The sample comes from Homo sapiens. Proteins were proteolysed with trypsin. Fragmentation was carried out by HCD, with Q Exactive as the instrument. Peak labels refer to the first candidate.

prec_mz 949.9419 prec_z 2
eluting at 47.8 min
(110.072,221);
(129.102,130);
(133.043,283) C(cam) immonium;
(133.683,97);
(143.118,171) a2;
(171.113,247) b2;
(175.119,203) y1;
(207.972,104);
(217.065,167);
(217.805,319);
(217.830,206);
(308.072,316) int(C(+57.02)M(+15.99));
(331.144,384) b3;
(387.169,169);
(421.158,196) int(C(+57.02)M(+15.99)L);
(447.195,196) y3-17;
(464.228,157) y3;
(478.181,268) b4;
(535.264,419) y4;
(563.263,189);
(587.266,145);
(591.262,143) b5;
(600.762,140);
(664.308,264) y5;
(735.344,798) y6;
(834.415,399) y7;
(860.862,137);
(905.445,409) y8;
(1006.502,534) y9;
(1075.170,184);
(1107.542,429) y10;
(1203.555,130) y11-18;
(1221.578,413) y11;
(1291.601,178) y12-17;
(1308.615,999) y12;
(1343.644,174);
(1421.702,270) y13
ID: AVC(+57.02)M(+15.99)LSNTTAVAEAW(+31.99)AR (probable)
PTMs: carbamidomethylation on C3, oxidation on M4 and dioxidation on W15
Formula: C78H127N23O28S2
Calculated mass: 1897.8662 Da
Precursor mass error: +1.6 ppm
Intensity explained: 77%
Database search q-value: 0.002
Species: Homo sapiens
Order not shown by the fragments: A1-V2, W15-A16